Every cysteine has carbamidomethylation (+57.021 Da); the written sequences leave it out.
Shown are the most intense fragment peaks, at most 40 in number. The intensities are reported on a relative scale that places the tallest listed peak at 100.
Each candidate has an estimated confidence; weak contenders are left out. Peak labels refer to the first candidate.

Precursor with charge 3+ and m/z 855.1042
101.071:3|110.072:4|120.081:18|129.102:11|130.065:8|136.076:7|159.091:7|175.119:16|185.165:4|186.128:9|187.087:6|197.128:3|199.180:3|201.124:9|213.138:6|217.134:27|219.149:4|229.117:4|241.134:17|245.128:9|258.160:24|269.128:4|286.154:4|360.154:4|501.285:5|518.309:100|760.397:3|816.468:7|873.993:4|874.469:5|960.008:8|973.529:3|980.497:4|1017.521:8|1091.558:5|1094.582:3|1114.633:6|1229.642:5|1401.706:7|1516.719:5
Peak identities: y1 +R 175.119; y4 +PFV 518.309; y13++ 816.468; y16++ +GDD 960.008; y17++ +D 1017.521; b2 +WV 286.154; y4-NH3 501.285; a2 258.160; int. VP 197.128; int. DI-CO 201.124; int. PF-CO 217.134; int. DI 229.117; int. PF 245.128; int. PFD 360.154; Q immonium 101.071; F immonium 120.081; W immonium 159.091
First choice: WVPFDGDDIQLEFVRIDPFVR
Est. probability: 0.90
Explained intensity: 66%
Protein match: Dolichyl-diphosphooligosaccharide--protein glycosyltransferase 48 kDa subunit (DDOST, P39656)
Protein positions: 345-365
Taxon: Homo sapiens
Neutral mass: 2562.291 Da
Residues the ladder does not order: W1-V2, P3-F4, G6-D8, I9-D17, P18-V20

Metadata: This one is from Homo sapiens. Sample conditions: material: fibroblast cells; treatment: interleukin 1-beta; extract: nuclear protein fraction; method: data-dependent LC-MS/MS, Q Exactive, label-free. The peptides result from digestion with trypsin. Fragmented using HCD.